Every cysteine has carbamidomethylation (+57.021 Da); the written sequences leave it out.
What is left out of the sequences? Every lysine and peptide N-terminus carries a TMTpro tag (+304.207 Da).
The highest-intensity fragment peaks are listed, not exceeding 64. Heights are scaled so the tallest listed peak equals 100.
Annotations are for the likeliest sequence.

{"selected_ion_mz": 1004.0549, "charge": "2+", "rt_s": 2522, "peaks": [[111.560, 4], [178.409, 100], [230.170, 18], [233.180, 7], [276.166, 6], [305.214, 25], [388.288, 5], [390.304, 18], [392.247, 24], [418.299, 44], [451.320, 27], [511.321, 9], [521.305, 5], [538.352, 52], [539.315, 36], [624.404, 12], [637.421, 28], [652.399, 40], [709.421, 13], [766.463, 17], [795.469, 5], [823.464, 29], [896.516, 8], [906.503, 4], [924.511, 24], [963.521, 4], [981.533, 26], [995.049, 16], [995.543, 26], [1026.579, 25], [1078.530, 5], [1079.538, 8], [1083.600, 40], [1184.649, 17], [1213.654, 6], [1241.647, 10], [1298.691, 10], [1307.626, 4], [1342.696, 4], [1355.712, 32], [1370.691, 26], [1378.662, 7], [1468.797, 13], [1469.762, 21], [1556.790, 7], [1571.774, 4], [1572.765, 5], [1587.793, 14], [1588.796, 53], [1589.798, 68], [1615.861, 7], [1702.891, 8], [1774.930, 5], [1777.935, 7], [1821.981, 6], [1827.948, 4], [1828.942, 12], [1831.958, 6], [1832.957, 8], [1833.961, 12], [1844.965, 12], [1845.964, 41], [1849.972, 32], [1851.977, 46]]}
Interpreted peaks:
451.320: y1
538.352: y2
637.421: y3
766.463: y4
1026.579: y6
1083.600: y7
1184.649: y8
1298.691: y9
1355.712: y10
1468.797: y11
1615.861: y12
392.247: b1
539.315: b2
652.399: b3
709.421: b4
823.464: b5
924.511: b6
981.533: b7
1241.647: b9
1370.691: b10
1469.762: b11
1556.790: b12
521.305: b2-H2O
906.503: b6-H2O
963.521: b7-H2O
511.321: a2
624.404: a3
795.469: a5
896.516: a6
1213.654: a9
1342.696: a10
995.049: parent-H2O++
995.543: parent-NH3++
305.214: whole tag
Leading candidate: SFIGNTGPYEVSK 99%
Modified residues: only the fixed ones
Molecular formula: C79[13C]14H145N17[15N]4O27
Calculated mass: 2006.0970 Da
Backbone bonds with an ion: 11 of 12
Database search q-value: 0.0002
Protein: Translin-associated protein X (TSNAX, Q99598)
Protein's organism: Homo sapiens
Neutral mass: 2006.095 Da
Cleavage: one end was not made by the enzyme
Stretches of unproven order: P8-Y9

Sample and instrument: Species of origin: Homo sapiens. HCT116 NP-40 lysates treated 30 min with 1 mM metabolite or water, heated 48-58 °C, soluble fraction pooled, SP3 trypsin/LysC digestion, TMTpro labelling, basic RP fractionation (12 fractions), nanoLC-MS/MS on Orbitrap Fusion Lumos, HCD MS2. Recorded for this sample: strain: HCT116; material: cell lysate; extract: soluble fraction after 48-58 °C heat gradient; multiplexed treatments: water control, O-acetyl-ADP-ribose, ADP-ribose, nicotinamide, NAD, AMP (1 mM each). The peptides come from proteins digested with trypsin. Spectra from Orbitrap Fusion Lumos, fragmentation method HCD.